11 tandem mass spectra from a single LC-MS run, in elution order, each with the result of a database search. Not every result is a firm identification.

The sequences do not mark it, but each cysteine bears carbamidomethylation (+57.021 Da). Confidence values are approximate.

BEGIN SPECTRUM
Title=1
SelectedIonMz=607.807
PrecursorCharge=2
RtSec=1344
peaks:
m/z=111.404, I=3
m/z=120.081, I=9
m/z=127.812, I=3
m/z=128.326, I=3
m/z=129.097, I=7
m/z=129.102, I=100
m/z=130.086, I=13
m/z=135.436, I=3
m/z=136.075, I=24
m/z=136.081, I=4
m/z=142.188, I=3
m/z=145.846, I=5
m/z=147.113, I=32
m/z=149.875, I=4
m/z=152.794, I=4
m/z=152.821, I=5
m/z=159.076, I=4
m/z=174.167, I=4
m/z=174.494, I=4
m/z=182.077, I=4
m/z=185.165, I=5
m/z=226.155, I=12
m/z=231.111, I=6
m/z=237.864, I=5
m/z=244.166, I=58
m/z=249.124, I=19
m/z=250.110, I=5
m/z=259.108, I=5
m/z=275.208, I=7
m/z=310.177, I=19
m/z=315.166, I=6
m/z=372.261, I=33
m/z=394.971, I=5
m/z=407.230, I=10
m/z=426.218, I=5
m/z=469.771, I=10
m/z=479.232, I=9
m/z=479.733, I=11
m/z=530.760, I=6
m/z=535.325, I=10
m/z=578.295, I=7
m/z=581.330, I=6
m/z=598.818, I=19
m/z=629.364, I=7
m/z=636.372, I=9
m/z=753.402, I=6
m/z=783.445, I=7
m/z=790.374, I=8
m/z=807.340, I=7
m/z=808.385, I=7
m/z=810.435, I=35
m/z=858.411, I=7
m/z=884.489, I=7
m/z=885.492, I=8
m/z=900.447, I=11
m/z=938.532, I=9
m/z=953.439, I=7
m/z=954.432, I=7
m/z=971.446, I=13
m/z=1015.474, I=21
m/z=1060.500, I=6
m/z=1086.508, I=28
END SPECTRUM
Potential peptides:
1. KADGSTFTYPK	very strong, 99%
From protein: Hypothetical lipoprotein (Fjoh_5006, A5F9W8)
Protein positions: 79-89
Order not shown by the fragments: G4-T8
Peak assignments: y1 = 147.113, y2 = 244.166, y3 = 407.230, y8 = 900.447, y9 = 1015.474, y10 = 1086.508, b3 = 315.166, b8 = 808.385, b9 = 971.446, y1-H2O = 129.102, y1-NH3 = 130.086, y2-H2O = 226.155, b8-H2O = 790.374, b9-H2O = 953.439, immonium F = 120.081, immonium Y = 136.075

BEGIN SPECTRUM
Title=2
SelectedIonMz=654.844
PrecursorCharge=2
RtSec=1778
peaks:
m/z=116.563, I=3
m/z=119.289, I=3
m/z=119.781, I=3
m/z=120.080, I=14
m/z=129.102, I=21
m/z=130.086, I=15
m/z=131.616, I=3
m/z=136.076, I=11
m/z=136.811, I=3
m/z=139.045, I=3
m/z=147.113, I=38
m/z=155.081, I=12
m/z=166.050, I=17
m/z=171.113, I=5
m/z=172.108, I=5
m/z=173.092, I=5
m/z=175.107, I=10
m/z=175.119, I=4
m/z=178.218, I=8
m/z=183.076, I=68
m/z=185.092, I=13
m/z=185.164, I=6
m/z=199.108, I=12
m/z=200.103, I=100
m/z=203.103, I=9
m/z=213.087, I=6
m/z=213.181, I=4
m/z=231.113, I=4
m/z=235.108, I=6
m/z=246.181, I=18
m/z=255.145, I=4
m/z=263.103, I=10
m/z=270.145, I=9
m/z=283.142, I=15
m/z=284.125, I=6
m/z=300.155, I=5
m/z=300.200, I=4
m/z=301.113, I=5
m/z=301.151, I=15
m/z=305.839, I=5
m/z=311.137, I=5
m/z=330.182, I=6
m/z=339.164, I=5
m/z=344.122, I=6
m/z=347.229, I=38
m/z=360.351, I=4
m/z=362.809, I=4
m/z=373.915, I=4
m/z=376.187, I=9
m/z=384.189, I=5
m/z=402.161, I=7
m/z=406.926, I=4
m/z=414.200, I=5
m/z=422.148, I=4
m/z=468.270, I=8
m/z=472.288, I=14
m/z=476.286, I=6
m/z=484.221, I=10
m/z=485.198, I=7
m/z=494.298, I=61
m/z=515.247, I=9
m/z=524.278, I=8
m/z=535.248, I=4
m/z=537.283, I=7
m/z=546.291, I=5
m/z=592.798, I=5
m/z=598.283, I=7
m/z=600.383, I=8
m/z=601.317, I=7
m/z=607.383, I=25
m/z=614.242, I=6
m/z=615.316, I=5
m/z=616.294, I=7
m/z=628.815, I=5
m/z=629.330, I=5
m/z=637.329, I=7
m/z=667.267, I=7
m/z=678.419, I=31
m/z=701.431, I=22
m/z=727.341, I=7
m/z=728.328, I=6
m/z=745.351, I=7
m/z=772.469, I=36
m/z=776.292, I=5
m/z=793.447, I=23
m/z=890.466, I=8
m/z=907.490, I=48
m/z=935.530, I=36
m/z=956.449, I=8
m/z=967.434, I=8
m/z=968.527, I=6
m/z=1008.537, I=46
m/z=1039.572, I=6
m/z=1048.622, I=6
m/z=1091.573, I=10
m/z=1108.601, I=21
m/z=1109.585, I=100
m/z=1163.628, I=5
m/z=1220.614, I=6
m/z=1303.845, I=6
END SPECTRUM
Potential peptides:
1. AQTTNN(deam)AIFTVK	very strong, 99%
From protein: Hypothetical lipoprotein (Fjoh_1698, A5FJ83)
Protein positions: 154-165
Order not shown by the fragments: A1-Q2
Peak assignments: y1 = 147.113, y2 = 246.181, y3 = 347.229, y4 = 494.298, y5 = 607.383, y6 = 678.419, y7 = 793.447, y8 = 907.490, y9 = 1008.537, y10 = 1109.585, b2 = 200.103, b3 = 301.151, y1-H2O = 129.102, y1-NH3 = 130.086, y4-H2O = 476.286, y8-NH3 = 890.466, y10-H2O = 1091.573, y10-H2O(2+) = 546.291, y11-NH3 = 1220.614, b2-NH3 = 183.076, b3-H2O = 283.142, b3-NH3 = 284.125, b4-H2O = 384.189, b6-NH3 = 614.242, a2 = 172.108, TT-CO internal = 175.107, TT-H2O internal = 185.092, TT internal = 203.103, N(deam)AI internal = 300.155, NN(deam)A internal = 301.113, TNN(deam)A internal = 402.161, NN(deam)AI internal = 414.200, immonium F = 120.080

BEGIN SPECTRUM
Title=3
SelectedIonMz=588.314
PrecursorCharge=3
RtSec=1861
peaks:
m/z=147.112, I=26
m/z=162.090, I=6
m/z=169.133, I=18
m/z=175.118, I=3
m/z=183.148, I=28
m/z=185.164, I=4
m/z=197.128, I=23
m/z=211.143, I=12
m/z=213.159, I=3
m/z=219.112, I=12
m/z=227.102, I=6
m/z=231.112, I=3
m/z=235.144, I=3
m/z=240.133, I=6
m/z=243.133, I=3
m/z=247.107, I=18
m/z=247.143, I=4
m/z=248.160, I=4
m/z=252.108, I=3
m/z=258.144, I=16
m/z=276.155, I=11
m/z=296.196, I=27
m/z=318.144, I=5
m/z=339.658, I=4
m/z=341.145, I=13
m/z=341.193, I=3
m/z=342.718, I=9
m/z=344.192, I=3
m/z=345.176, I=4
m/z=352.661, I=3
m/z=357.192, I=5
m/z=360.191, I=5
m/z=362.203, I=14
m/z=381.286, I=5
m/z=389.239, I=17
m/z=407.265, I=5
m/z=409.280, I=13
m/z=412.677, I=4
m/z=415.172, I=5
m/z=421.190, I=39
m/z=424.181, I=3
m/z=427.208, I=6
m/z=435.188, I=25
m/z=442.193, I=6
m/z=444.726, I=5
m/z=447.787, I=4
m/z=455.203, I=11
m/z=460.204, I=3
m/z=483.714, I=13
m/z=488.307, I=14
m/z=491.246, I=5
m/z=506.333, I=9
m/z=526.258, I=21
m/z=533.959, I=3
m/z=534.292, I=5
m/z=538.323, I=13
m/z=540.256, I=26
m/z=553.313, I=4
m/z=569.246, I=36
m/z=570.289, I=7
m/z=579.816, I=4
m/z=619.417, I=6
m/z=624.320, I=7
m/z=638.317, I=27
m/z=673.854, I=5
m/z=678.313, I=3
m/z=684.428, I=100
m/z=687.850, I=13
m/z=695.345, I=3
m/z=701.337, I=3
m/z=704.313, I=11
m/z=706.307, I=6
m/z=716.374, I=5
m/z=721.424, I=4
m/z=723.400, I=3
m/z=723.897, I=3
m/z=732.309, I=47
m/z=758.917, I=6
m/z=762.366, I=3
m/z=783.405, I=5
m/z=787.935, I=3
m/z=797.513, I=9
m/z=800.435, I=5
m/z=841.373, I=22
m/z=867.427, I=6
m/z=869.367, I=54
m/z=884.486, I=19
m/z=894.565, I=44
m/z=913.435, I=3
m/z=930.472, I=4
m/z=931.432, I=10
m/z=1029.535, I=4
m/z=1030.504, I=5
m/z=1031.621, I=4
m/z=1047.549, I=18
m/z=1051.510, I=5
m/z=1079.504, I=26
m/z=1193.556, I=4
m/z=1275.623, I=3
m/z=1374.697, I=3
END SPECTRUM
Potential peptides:
1. (+26)-YGAHNYHPLPVVLEK	strong, 85%
From protein: ornithine aminotransferase (Fjoh_4657, A5FAX1)
Protein positions: 22-36
Order not shown by the fragments: Y1-G2, P10-V11
Peak assignments: y1 = 147.112, y2 = 276.155, y3 = 389.239, y4 = 488.307, y6 = 684.428, y6(2+) = 342.718, y7 = 797.513, y8 = 894.565, y8(2+) = 447.787, y9 = 1031.621, y12(2+) = 723.400, y13(2+) = 758.917, b2 = 247.107, b3 = 318.144, b4 = 455.203, b5 = 569.246, b6 = 732.309, b7 = 869.367, b7(2+) = 435.188, b8(2+) = 483.714, b9 = 1079.504, b9(2+) = 540.256, b11 = 1275.623, b11(2+) = 638.317, b12 = 1374.697, b12(2+) = 687.850, y2-H2O = 258.144, a1 = 162.090, a2 = 219.112, a4 = 427.208, a6 = 704.313, a7 = 841.373, a9 = 1051.510, PV-CO internal = 169.133, PL-CO internal = 183.148, VL-CO internal = 185.164, PV internal = 197.128, PL internal = 211.143, VL internal = 213.159, LE internal = 243.133, HN internal = 252.108, PVV internal = 296.196, PLPV internal = 407.265, LPVV internal = 409.280, HNY internal = 415.172, PLPVV internal = 506.333, PVVLE internal = 538.323, PLPVVL internal = 619.417, y12(2+) isotope = 723.897

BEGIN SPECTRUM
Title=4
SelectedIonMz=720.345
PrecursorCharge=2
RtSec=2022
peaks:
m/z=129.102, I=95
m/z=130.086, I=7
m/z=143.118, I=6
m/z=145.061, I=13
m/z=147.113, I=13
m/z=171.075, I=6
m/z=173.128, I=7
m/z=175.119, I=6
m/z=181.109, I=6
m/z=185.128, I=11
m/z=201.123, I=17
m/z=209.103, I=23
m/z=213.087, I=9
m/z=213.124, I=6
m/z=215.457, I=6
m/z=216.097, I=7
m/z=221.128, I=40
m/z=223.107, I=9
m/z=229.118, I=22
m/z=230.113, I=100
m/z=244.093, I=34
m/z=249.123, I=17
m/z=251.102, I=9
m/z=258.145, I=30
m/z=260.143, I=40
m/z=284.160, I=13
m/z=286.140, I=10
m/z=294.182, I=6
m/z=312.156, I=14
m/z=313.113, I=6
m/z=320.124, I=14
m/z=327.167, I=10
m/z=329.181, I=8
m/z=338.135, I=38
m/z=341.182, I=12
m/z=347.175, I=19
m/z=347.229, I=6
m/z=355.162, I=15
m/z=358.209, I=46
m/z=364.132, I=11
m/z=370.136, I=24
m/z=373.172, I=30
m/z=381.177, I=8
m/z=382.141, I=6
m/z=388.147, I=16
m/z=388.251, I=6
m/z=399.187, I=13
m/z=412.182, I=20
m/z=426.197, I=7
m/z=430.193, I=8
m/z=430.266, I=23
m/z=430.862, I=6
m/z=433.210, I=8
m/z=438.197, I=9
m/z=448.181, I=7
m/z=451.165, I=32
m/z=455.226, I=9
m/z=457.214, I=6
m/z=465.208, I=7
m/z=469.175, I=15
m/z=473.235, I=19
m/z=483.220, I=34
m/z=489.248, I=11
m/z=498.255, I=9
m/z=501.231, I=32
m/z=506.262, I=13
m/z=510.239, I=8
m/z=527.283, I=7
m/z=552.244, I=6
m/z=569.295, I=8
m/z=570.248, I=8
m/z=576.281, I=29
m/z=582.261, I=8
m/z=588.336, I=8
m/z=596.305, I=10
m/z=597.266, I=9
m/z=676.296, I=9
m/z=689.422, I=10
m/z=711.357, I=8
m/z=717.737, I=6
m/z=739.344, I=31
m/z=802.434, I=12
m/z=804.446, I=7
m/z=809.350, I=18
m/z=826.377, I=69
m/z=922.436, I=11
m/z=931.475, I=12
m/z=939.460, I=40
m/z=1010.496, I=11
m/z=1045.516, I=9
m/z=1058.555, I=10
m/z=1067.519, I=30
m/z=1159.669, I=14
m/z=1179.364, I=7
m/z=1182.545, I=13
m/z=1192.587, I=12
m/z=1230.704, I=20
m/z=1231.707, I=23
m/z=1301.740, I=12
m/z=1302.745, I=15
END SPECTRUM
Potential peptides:
1. SGLDGALSYSMKPN	very strong, 99%
From protein: PKD domain containing protein (Fjoh_0604, A5FMD4)
Protein positions: 952-965
Order not shown by the fragments: S1-G2, P13-N14
Peak assignments: y2 = 230.113, y3 = 358.209, y4 = 489.248, y5 = 576.281, y6 = 739.344, y7 = 826.377, y8 = 939.460, y9 = 1010.496, y10 = 1067.519, y11 = 1182.545, b2 = 145.061, b3 = 258.145, b4 = 373.172, b5 = 430.193, b6 = 501.231, y2-NH3 = 213.087, y3-NH3 = 341.182, y7-NH3 = 809.350, y8-NH3 = 922.436, b4-H2O = 355.162, b5-H2O = 412.182, b6-H2O = 483.220, b7-H2O = 596.305, a6 = 473.235, DGA internal = 244.093, GLD internal = 286.140, SYS-H2O internal = 320.124, GALS internal = 329.181, SYS internal = 338.135, SMK internal = 347.175, YSM-H2O internal = 364.132, YSM internal = 382.141, SYSM internal = 469.175, YSMK internal = 510.239

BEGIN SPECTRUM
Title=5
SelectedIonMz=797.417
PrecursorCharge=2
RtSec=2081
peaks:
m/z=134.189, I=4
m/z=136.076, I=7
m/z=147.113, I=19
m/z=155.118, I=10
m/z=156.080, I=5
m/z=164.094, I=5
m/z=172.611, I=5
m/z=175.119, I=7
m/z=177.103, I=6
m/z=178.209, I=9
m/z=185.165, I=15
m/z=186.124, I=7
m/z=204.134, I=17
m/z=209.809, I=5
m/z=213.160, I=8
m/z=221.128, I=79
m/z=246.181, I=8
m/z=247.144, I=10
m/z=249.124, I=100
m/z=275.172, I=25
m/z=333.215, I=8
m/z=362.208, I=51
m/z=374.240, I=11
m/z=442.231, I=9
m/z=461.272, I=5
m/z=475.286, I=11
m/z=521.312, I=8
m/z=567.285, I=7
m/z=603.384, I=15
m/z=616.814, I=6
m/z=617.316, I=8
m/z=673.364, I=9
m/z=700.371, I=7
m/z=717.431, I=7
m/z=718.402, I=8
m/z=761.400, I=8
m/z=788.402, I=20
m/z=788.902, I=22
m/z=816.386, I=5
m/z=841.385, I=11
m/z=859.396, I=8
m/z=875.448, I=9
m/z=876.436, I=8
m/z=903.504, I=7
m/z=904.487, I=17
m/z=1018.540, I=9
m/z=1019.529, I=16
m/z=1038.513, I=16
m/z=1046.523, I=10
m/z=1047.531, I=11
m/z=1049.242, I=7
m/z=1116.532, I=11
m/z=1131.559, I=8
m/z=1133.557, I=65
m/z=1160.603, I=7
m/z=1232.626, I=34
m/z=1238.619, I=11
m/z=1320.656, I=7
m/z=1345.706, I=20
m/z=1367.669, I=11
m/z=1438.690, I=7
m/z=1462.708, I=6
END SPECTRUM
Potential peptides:
1. TFLVNDWN(deam)KTVAGK	strong, 95%
From protein: Secretion system C-terminal sorting domain-containing protein (Fjoh_2150, A5FHZ4)
Protein positions: 232-245
Order not shown by the fragments: T1-F2
Peak assignments: y1 = 147.113, y2 = 204.134, y3 = 275.172, y4 = 374.240, y5 = 475.286, y6 = 603.384, y7 = 718.402, y8 = 904.487, y9 = 1019.529, y10 = 1133.557, y10(2+) = 567.285, y11 = 1232.626, y11(2+) = 616.814, y12 = 1345.706, y12(2+) = 673.364, b2 = 249.124, b3 = 362.208, b4 = 461.272, b7 = 876.436, y2-H2O = 186.124, y10-NH3 = 1116.532, b7-NH3 = 859.396, a2 = 221.128, p-H2O(2+) = 788.402, p-NH3(2+) = 788.902, LV-CO internal = 185.165, LV internal = 213.160, LVND internal = 442.231, y11(2+) isotope = 617.316

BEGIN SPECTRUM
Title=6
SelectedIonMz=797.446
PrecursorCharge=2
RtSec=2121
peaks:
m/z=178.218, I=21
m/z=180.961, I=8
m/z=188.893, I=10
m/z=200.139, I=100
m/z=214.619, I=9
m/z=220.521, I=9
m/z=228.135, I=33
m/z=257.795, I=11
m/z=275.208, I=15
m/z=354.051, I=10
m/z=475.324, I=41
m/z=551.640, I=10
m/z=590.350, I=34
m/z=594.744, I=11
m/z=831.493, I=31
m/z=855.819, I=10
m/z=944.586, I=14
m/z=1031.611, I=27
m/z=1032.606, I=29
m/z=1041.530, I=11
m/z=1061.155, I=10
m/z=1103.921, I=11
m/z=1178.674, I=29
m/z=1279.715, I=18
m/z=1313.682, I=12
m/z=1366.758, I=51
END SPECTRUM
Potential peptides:
1. NISTFSLLQN(deam)SLKK	very strong, 99%
From protein: Glutamine--tRNA ligase (Fjoh_1012, A5FL79)
Protein positions: 597-610
Order not shown by the fragments: N1-I2, L8-Q9, S11-L12
Peak assignments: y2 = 275.208, y4 = 475.324, y5 = 590.350, y7 = 831.493, y8 = 944.586, y9 = 1031.611, y10 = 1178.674, y11 = 1279.715, y12 = 1366.758, b2 = 228.135, a2 = 200.139, y9 isotope = 1032.606

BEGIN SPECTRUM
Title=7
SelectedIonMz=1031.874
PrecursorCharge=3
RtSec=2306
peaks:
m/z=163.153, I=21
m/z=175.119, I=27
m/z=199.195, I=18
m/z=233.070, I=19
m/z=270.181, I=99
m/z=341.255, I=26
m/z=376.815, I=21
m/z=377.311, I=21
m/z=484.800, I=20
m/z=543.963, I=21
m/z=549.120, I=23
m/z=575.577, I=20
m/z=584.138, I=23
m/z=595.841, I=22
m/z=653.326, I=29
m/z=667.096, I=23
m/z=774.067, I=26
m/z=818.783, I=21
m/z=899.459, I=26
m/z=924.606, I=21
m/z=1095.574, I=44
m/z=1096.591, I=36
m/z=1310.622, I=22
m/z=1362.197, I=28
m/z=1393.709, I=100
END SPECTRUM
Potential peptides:
1. VGIVIEDTDGSNKLKEPSNPVFVYSLDR isolated at M+2	strong, 90%
From protein: Uncharacterized protein (Fjoh_2068, A5FI74)
Protein positions: 667-694
Order not shown by the fragments: V1-I3, V4-E16, P17-N19, P20-V21, F22-V23, Y24-D27
Peak assignments: y1 = 175.119, y5 = 653.326, y7 = 899.459, y9 = 1095.574, y12 = 1393.709, b3 = 270.181

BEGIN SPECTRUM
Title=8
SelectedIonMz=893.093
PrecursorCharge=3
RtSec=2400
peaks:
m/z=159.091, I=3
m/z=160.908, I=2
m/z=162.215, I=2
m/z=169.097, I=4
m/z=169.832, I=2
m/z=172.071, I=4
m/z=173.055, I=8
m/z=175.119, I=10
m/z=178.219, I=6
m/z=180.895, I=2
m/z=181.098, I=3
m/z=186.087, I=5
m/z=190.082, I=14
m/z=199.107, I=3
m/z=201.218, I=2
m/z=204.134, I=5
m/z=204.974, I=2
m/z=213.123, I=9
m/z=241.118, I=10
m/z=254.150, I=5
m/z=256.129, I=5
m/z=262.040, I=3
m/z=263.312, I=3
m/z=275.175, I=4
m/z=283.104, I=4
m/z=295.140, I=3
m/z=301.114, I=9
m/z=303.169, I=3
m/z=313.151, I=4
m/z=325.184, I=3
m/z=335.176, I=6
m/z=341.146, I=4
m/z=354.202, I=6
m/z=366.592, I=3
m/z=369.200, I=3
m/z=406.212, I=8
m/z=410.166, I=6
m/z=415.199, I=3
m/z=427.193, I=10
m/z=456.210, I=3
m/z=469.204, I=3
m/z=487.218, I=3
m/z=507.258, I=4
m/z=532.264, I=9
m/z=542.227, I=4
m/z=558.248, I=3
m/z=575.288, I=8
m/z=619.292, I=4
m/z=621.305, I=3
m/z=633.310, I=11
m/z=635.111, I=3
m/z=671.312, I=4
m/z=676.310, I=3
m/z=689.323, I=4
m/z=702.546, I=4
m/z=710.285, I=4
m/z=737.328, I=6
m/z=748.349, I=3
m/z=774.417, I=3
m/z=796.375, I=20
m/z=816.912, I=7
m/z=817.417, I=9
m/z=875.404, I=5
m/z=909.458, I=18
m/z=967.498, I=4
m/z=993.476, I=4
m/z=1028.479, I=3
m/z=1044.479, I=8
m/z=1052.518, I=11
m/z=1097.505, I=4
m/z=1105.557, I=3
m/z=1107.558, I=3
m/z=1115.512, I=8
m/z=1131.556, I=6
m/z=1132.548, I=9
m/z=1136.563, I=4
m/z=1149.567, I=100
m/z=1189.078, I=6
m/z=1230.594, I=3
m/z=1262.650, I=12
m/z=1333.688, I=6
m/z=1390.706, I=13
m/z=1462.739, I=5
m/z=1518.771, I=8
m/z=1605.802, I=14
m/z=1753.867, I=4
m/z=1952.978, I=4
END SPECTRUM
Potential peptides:
1. DGQPASGNPTFSGAGALPE(me)LYTYGHR	strong, 90%
From protein: Glucose sorbosone dehydrogenase (Fjoh_3307, A5FEP9)
Protein positions: 230-255
Order not shown by the fragments: D1-G2, P4-A5, S6-F11, G13-A14, G24-H25
Peak assignments: y1 = 175.119, y3 = 369.200, y4 = 532.264, y5 = 633.310, y6 = 796.375, y7 = 909.458, y8 = 1052.518, y9 = 1149.567, y9(2+) = 575.288, y10 = 1262.650, y11 = 1333.688, y12 = 1390.706, y14 = 1518.771, y15 = 1605.802, y23(2+) = 1189.078, b2 = 173.055, b3 = 301.114, b5 = 469.204, y9-H2O = 1131.556, y9-NH3 = 1132.548, b3-H2O = 283.104, PA internal = 169.097, GN internal = 172.071, PT-H2O internal = 181.098, GQ internal = 186.087, PT internal = 199.107, PE(me)-CO internal = 213.123, PE(me) internal = 241.118, PAS internal = 256.129, NPT-H2O internal = 295.140, NPT internal = 313.151, LPE(me) internal = 354.202, PASGN internal = 427.193

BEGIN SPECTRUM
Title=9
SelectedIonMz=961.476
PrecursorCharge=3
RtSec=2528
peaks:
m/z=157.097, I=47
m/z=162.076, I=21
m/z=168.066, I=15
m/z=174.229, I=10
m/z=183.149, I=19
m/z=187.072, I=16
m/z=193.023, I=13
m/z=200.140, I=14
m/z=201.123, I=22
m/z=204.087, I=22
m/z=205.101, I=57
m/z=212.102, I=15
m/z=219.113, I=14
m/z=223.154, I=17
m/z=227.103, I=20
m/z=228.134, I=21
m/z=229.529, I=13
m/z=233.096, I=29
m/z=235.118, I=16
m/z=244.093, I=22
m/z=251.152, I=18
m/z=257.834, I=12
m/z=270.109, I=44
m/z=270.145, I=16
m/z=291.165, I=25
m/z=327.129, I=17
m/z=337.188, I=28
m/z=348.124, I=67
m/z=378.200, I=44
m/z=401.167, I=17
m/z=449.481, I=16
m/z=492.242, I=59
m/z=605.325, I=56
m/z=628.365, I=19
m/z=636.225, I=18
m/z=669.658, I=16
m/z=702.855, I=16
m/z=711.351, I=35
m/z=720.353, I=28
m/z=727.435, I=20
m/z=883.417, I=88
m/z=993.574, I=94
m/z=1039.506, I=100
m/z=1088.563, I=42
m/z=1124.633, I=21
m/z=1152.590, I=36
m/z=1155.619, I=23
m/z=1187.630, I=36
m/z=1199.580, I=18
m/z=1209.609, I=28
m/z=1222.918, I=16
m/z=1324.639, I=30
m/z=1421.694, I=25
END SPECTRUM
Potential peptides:
1. TMDIDGTKLLVSEGPN(deam)GLGVYDINSGSK isolated at M+1	strong, 90%
From protein: LVIVD repeat protein (Fjoh_2960, A5FFN4)
Protein positions: 283-310
Order not shown by the fragments: T1-M2, I4-L10, S12-G14, G19-V20, G26-K28
Peak assignments: y3 = 291.165, y4 = 378.200, y5 = 492.242, y6 = 605.325, y7 = 720.353, y8 = 883.417, y10 = 1039.506, y11 = 1152.590, y12 = 1209.609, y13 = 1324.639, y14 = 1421.694, y14(2+) = 711.351, b2 = 233.096, b3 = 348.124, b10 = 1088.563, b11 = 1187.630, a2 = 205.101, GV internal = 157.097, EG internal = 187.072, IN-CO internal = 200.140, IN internal = 228.134, GPN(deam) internal = 270.109, GPN(deam)G internal = 327.129, DIDG internal = 401.167

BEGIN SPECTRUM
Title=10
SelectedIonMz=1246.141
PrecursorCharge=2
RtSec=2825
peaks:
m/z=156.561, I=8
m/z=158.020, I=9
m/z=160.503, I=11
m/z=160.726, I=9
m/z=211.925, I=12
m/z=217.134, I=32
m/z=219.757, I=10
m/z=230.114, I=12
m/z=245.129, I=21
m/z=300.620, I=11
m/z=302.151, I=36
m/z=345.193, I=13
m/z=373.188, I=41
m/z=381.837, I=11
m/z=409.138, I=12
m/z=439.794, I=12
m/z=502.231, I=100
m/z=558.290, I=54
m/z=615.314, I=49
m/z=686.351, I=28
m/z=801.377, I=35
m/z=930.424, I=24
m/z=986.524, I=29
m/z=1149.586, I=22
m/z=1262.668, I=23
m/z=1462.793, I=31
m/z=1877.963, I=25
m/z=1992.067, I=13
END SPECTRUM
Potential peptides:
1. (+26)-AFGAEIADEVSILYGGSVKPENAK	strong, 90%
From protein: Triosephosphate isomerase (tpiA, A5FE44)
Protein positions: 197-220
Order not shown by the fragments: A1-F2, S11-I12, G15-K19, P20-K24
Peak assignments: y5 = 558.290, y10 = 986.524, y11 = 1149.586, y12 = 1262.668, y14 = 1462.793, b2 = 245.129, b3 = 302.151, b4 = 373.188, b5 = 502.231, b6 = 615.314, b7 = 686.351, b8 = 801.377, b9 = 930.424, a2 = 217.134, a4 = 345.193

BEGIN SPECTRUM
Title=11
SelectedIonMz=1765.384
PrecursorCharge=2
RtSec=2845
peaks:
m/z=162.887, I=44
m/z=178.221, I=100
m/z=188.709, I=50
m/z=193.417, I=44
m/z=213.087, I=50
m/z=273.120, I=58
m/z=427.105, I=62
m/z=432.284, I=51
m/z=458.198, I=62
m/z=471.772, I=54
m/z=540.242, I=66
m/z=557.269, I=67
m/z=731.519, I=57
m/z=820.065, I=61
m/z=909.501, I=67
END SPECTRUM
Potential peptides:
1. NASNAVIQTVVSAN(deam)GNFAFNNLTSGQNYSLTALK	very weak, 30%
2. NASNAVIQTVVSANGNFAFNN(deam)LTSGQNYSLTALK	very weak, 10%
3. NASNAVIQTVVSANGNFAFN(deam)NLTSGQNYSLTALK	very weak, 10%
4. NASNAVIQTVVSANGN(deam)FAFNNLTSGQNYSLTALK	very weak, 5%
Peak assignments for the first candidate: y4 = 432.284, y8 = 909.501, b3 = 273.120, b5 = 458.198, b6 = 557.269, b6-NH3 = 540.242

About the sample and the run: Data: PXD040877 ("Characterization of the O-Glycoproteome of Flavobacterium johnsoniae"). Taxon: Flavobacterium johnsoniae UW101. Sample details: strain: UW101; extract: SDS-PAGE gel bands, trypsin digest. Enzyme: trypsin. The data come from Orbitrap Fusion Lumos.